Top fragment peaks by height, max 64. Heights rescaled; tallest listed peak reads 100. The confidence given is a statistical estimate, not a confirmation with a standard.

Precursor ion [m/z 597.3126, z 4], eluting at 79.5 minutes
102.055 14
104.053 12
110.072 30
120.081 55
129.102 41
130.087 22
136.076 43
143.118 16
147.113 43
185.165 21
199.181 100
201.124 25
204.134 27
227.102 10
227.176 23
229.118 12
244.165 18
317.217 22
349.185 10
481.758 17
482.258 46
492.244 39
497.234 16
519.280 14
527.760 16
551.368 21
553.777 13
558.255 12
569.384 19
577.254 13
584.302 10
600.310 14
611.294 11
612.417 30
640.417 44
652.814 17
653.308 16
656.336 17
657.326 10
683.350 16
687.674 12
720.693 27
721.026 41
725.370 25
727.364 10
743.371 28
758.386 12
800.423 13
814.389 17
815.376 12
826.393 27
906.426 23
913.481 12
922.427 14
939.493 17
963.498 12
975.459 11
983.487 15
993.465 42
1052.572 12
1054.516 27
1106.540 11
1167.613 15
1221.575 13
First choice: LLGLRGESPELDLSYSHSDLGK
Match confidence: very strong
Mods: none
Calculated mass: 2385.2176 Da
Matched intensity: 50%
Bonds covered: 13 of 21
Protein match: Myelin-associated glycoprotein (Mag, P20917)
Protein positions: 584-605
Organism: Mus musculus
Measured neutral mass: 2385.221 Da
Order taken from the database: G3-E10, S18-D19
Marked peaks: 102.06 -> imm E, 110.07 -> imm H, 129.10 -> y(1)-H2O, 130.09 -> y(1)-NH3, 136.08 -> imm Y, 147.11 -> y(1), 199.18 -> a(2), 201.12 -> int LS, 204.13 -> y(2), 227.10 -> int PE, 227.18 -> b(2), 229.12 -> int LD, 317.22 -> y(3), 497.23 -> y(9) 2+, 519.28 -> y(5), 553.78 -> y(10) 2+, 611.29 -> y(11) 2+, 656.34 -> y(6), 720.69 -> y(20) 3+, 721.03 -> y(20) 3+ isotope, 743.37 -> y(7), 758.39 -> y(21) 3+, 906.43 -> y(8), 975.46 -> y(9)-H2O, 993.47 -> y(9), 1052.57 -> b(10), 1106.54 -> y(10), 1221.58 -> y(11)

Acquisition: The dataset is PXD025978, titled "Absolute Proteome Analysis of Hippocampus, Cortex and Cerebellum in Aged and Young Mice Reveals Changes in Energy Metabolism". Organism: Mus musculus. Conditions of this sample: strain: C57BL/10J; extract: SDS lysate, MED FASP LysC and trypsin digest. Proteins were cut into peptides with trypsin. Instrument: Q Exactive HF, HCD.